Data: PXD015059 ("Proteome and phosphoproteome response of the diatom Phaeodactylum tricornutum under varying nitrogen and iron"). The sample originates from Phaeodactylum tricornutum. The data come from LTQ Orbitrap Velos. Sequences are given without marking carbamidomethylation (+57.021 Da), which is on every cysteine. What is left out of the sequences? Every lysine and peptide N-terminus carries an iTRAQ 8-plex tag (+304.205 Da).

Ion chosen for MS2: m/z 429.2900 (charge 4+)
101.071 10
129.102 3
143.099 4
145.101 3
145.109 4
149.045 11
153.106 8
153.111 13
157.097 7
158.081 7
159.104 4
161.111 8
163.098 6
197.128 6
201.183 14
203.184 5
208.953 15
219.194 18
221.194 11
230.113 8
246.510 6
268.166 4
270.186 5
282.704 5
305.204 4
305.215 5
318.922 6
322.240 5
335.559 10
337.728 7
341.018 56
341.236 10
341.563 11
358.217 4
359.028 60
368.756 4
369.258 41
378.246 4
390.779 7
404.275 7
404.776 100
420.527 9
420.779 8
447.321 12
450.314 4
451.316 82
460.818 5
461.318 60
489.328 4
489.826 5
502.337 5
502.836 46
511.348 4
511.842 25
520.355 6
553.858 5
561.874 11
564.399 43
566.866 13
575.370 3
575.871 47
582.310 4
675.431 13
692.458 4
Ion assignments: 451.316 = y1, 564.399 = y2, 282.704 = y2++, 692.458 = y3, 369.258 = b1++, 404.776 = b2++, 461.318 = b3++, 511.842 = b4++, 575.871 = b5++, 675.431 = y3-NH3, 502.836 = b4-H2O++, 566.866 = b5-H2O++, 230.113 = internal-TQ, 101.071 = imm. Q, 305.215 = whole tag
Suggested sequence: KALTQLK
Posterior probability: 0.99
Alternatives: nothing close
Theoretical neutral mass: 1713.1281 Da; Precursor error: +1.6 ppm; Explained intensity: 53%; Backbone bonds with an ion: 6 of 6; Residues whose order the peaks leave open: none